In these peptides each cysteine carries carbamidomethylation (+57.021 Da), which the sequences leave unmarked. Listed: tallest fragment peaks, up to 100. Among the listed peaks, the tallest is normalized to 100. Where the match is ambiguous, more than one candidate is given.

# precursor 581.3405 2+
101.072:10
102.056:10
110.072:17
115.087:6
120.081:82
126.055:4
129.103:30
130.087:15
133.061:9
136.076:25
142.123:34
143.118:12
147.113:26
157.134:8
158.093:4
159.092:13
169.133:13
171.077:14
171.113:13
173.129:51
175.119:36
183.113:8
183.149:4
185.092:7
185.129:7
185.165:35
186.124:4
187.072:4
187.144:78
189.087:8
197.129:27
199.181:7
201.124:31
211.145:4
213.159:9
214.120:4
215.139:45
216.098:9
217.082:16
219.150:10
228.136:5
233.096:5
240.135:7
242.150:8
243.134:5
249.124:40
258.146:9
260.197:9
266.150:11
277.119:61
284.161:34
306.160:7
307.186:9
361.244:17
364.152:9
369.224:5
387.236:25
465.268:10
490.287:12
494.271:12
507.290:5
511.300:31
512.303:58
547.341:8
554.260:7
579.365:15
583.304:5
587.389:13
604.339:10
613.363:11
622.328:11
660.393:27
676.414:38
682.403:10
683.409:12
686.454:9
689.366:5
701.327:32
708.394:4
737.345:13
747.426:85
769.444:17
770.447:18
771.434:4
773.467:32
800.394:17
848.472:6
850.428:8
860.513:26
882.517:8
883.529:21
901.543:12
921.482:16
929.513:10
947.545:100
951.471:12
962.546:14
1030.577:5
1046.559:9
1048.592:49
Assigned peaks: {"Imm-E": 102.06, "y1-H2O": 129.10, "y1-NH3": 130.09, "y1": 147.11, "a2": 187.14, "b2-H2O": 197.13, "b2": 215.14, "internal-LSG-H2O": 240.14, "internal-LSG": 258.15, "y2": 260.20, "b3-H2O": 284.16, "y3": 361.24, "y9-H2O(2+)": 465.27, "y4": 490.29, "y6": 660.39, "y7": 747.43, "y8": 860.51, "y9": 947.55, "y10-H2O": 1030.58, "y10": 1048.59}
Proposed peptides:
1. ITSLSGLETLK	near certain, 99%
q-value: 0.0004

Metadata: Sample source (organism): Trypanosoma brucei. The sample: material: cells; time: bloodstream form. The protease here was trypsin. The mass spectrometer was Q Exactive. Charge deconvolution was applied to those fragments whose charge was readable.